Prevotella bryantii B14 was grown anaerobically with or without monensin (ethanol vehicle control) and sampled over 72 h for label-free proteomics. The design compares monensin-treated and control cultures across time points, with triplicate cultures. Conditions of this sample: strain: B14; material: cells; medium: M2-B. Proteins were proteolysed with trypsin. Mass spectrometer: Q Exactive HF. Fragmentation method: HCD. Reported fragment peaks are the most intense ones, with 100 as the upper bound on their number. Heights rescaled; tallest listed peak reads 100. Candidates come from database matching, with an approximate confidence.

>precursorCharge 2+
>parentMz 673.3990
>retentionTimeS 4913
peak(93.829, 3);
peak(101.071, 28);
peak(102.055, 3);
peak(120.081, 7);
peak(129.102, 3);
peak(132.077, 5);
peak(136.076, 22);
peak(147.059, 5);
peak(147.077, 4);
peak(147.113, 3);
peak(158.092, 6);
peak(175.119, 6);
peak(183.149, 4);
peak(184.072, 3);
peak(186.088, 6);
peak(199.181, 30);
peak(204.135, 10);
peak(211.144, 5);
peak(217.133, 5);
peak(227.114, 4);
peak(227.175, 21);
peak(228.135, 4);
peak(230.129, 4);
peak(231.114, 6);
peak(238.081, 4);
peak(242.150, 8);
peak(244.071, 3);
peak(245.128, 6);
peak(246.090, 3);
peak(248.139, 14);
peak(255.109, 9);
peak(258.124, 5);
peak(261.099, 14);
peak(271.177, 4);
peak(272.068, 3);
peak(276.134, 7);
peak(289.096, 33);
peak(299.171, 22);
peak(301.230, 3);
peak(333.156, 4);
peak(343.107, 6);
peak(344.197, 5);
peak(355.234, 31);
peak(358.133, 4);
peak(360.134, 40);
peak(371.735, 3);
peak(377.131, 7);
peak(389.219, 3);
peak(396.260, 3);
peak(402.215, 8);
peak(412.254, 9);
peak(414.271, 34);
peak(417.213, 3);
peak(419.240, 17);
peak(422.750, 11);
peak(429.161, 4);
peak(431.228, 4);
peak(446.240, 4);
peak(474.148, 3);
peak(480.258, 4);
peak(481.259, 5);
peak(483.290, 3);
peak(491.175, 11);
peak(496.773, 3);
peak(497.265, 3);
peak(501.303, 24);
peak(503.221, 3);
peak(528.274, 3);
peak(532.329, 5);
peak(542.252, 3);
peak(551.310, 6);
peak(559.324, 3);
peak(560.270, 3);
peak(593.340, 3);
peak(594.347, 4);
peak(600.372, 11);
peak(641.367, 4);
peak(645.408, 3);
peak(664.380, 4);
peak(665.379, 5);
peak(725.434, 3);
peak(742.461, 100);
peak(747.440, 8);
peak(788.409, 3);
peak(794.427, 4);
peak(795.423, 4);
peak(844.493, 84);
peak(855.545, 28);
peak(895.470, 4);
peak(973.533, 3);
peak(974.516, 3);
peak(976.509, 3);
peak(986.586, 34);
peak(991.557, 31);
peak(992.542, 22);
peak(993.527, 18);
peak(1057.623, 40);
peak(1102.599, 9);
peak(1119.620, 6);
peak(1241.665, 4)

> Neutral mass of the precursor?
The value is 1344.783 Da, the product of (m/z − 1.00728) and 2.

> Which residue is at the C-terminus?
K, lysine.

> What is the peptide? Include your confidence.
LLQFPFVSPIGK (high, 99%)

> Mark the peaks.
- 147.113: y1
- 204.135: y2
- 414.271: y4
- 501.303: y5
- 600.372: y6
- 747.440: y7
- 844.493: y8
- 422.750: y8 2+
- 991.557: y9
- 1119.620: y10
- 227.175: b2
- 355.234: b3
- 129.102: y1-H2O
- 396.260: y4-H2O
- 483.290: y5-H2O
- 1102.599: y10-NH3
- 551.310: y10-H2O 2+
- 199.181: a2
- 344.197: PFV internal
- 389.219: LQF internal
- 431.228: PFVS internal
- 641.367: PFVSPI internal
- 101.071: imm. Q
- 120.081: imm. F

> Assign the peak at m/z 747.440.
Peak at m/z 747.440, assigned y7: the last 7 residues (FVSPIGK), charge 1+.

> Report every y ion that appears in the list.
y1, y2, y4, y5, y6, y7, y8, y9 and y10.